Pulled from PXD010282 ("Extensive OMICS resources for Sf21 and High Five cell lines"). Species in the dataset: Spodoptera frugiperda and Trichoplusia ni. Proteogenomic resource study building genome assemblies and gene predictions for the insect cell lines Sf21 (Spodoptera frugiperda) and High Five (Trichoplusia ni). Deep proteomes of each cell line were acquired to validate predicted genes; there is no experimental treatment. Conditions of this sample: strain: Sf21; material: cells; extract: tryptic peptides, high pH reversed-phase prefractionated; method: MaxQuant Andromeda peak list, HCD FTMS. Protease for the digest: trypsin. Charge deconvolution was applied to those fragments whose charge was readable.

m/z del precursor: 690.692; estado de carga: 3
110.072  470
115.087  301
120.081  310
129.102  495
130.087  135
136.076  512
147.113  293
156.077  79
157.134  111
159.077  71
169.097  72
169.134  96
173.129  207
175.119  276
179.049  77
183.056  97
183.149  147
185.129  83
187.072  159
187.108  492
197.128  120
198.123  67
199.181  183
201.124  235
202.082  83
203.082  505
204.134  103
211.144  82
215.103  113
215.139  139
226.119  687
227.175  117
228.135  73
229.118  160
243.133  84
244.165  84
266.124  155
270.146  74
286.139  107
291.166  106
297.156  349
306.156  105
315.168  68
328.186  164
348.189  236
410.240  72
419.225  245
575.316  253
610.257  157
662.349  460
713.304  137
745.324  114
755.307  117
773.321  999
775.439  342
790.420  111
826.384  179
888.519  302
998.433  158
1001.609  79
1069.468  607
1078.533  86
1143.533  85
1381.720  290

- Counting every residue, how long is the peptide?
  The peptide has 21 residues.

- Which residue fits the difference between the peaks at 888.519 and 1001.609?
  Peak-to-peak difference 113.090; matches leucine or isoleucine (L/I), residue mass 113.084.

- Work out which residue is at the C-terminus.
  K, that is, lysine.

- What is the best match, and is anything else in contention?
  HQADTGYPQAIILSGVAGSGK
ID confidence: 99%

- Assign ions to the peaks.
  immonium H at 110.07, y1-H2O at 129.10, y1-NH3 at 130.09, immonium Y at 136.08, y1 at 147.11, int AI-CO at 157.13, int TG at 159.08, int LS-CO at 173.13, int AI at 185.13, int AD at 187.07, y2-NH3 at 187.11, int PQ-CO at 198.12, int II-CO at 199.18, int LS at 201.12, int GSG at 202.08, y2 at 204.13, int PQ at 226.12, int II at 227.18, int GVA at 228.14, b2 at 266.12, y3 at 291.17, int PQA at 297.16, int SGVA at 315.17, y4 at 348.19, int PQAI at 410.24, y5 at 419.23, y7 at 575.32, b6 at 610.26, y8 at 662.35, a7 at 745.32, b7-H2O at 755.31, b7 at 773.32, y9 at 775.44, y10 at 888.52, b9 at 998.43, y11 at 1001.61, b10 at 1069.47

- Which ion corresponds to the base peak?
  m/z 773.321 is assigned as b7, that is, the first 7 residues (HQADTGY), charge 1+.

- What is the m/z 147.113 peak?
  At m/z 147.113 the ion is y1, which denotes the last residue (K), charge 1+.

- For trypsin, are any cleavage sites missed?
  Count: 0.

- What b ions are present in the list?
  b2, b6, b7, b9 and b10.